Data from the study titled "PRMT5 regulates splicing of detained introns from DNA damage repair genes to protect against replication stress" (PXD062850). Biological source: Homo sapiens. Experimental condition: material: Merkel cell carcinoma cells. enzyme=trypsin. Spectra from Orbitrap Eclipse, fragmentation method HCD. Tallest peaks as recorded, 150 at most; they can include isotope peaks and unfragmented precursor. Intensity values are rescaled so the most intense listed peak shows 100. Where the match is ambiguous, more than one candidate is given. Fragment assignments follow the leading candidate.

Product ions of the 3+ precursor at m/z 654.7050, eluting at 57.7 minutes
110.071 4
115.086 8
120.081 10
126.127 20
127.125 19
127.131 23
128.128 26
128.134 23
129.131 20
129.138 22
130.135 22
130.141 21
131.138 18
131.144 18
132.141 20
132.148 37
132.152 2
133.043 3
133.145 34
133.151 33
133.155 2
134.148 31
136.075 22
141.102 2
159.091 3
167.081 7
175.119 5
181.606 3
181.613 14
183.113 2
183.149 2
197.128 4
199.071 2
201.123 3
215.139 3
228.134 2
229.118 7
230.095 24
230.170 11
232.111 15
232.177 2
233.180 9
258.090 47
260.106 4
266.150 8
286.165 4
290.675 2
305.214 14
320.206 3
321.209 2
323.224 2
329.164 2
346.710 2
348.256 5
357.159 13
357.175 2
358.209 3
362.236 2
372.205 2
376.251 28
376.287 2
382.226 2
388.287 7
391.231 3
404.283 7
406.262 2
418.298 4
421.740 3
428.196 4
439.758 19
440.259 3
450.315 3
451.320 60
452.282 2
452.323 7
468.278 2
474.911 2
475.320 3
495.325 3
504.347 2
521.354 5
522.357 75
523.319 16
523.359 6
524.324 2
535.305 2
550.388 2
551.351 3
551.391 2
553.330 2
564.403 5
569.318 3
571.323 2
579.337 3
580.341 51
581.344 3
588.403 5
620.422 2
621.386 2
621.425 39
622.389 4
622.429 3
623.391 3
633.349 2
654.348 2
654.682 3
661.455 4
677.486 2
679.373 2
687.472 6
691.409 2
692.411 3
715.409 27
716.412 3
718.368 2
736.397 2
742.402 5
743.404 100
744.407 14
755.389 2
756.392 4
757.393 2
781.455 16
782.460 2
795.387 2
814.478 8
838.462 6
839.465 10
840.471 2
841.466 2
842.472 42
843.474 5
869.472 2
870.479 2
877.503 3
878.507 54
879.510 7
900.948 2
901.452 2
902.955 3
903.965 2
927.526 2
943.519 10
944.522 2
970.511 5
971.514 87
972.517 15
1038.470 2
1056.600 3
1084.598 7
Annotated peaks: 451.320 y1, 522.357 y2, 621.425 y3, 781.455 y4, 391.231 y4²⁺, 878.507 y5, 439.758 y5²⁺, 376.251 b1, 523.319 b2, 580.341 b3, 743.404 b4, 842.472 b5, 971.514 b6, 1084.598 b7, 504.347 y2-H2O, 348.256 a1, 495.325 a2, 715.409 a4, 814.478 a5, 943.519 a6, 1056.600 a7, 201.123 int(VE-CO), 229.118 int(VE), 230.095 int(PC(+57.02)-CO), 232.111 int(C(+57.02)V-CO), 258.090 int(PC(+57.02)), 260.106 int(C(+57.02)V), 357.159 int(PC(+57.02)V), 428.196 int(PC(+57.02)VA), 120.081 immonium F, 133.043 immonium C(cam), 136.075 immonium Y, 305.214 intact tag, 126.127 reporter, 127.125 reporter, 127.131 reporter, 128.128 reporter, 128.134 reporter, 129.131 reporter, 129.138 reporter, 130.135 reporter, 130.141 reporter, 131.138 reporter, 131.144 reporter, 132.141 reporter, 132.148 reporter, 132.152 reporter, 133.145 reporter, 133.151 reporter, 133.155 reporter, 134.148 reporter, 440.259 y5²⁺ iso1, 452.323 y1 iso1, 523.359 y2 iso1, 524.324 b2 iso1, 581.344 b3 iso1, 622.429 y3 iso1, 716.412 a4 iso1, 744.407 b4 iso1, 782.460 y4 iso1, 843.474 b5 iso1, 879.510 y5 iso1, 944.522 a6 iso1, 972.517 b6 iso1
Interpretation: (+304.21)-AFGYVEIPC(+57.02)VAK(+304.21)
Confidence: 0.99
Elemental formula: C79[13C]14H146N16[15N]4O23S; Calculated monoisotopic mass: 1961.0942 Da; Explained intensity: 82%; Bond coverage: 11 of 11; Organism: Homo sapiens; Measured neutral mass: 1961.093 Da; Stretches of unproven order: none